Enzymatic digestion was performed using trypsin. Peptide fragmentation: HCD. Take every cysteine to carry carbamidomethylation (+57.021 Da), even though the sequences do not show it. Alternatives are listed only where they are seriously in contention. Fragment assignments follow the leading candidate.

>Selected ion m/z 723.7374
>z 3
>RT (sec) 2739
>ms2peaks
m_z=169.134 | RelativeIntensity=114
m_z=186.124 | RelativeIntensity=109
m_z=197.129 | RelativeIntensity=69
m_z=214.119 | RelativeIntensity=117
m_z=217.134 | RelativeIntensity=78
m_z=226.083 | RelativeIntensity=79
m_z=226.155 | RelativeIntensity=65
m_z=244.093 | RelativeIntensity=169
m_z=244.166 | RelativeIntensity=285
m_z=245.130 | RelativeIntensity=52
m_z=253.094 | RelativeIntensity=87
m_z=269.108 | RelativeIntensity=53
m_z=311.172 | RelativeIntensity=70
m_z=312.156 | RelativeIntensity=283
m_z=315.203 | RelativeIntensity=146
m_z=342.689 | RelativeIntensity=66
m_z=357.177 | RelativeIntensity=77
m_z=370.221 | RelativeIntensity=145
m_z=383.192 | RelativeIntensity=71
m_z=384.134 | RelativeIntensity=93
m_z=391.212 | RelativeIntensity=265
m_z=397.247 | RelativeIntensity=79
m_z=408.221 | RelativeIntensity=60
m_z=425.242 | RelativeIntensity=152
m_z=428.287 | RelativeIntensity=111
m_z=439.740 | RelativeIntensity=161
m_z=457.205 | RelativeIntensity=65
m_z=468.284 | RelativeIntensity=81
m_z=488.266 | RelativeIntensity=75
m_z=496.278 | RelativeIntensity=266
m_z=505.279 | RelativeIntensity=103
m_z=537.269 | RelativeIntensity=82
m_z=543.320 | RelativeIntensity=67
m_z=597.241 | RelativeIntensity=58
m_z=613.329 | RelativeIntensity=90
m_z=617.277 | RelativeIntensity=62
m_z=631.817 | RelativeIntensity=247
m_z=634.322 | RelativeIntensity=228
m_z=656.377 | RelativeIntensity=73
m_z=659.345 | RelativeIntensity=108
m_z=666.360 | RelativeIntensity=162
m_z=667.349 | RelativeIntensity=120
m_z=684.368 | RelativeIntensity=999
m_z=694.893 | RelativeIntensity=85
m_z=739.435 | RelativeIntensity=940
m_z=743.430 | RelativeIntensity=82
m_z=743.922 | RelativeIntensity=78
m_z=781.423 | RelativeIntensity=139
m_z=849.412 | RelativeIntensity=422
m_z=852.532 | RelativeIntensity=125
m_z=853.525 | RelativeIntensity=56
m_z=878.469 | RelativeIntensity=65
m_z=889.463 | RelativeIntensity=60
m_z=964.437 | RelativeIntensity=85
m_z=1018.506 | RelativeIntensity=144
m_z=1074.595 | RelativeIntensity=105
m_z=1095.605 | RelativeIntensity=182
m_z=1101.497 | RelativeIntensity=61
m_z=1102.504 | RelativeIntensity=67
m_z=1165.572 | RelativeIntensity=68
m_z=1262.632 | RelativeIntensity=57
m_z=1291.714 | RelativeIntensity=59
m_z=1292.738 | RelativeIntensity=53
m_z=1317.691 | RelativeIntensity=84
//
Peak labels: 684.37 = b7, 739.44 = y7, 244.17 = y2, 312.16 = internal PVD, 496.28 = internal PVDIA, 391.21 = b8(2+), 634.32 = internal PPPVNE, 1095.61 = y10, 244.09 = internal NE, 666.36 = b7-H2O, 439.74 = b9(2+), 425.24 = internal IPVD, 315.20 = y3, 370.22 = y7(2+), 781.42 = b8, 667.35 = b7-NH3, 214.12 = internal VN, 169.13 = internal PV-CO, 428.29 = y4, 186.12 = internal VN-CO, 659.35 = b13(2+), 1074.60 = b11, 505.28 = internal PPPVN, 613.33 = b6, 694.89 = y13(2+), 1317.69 = b13, 743.43 = y14(2+), 537.27 = internal PPVNE, 226.08 = internal NE-H2O, 357.18 = internal VEQ, 488.27 = b10(2+), 656.38 = a7, 311.17 = internal PVN, 197.13 = internal PV, 543.32 = y5, 342.69 = b7(2+), 878.47 = b9, 226.16 = y2-H2O, 408.22 = internal PPVN, 1291.71 = y12
Likeliest peptide: KVEQAGAPPPVNEIPVDIAPK [very strong, 99%]
Modifications: none | Formula: C98H161N25O30 | Calculated mass: 2168.1841 Da | Precursor mass error: +2.9 ppm | Backbone bonds with an ion: 12 of 20 | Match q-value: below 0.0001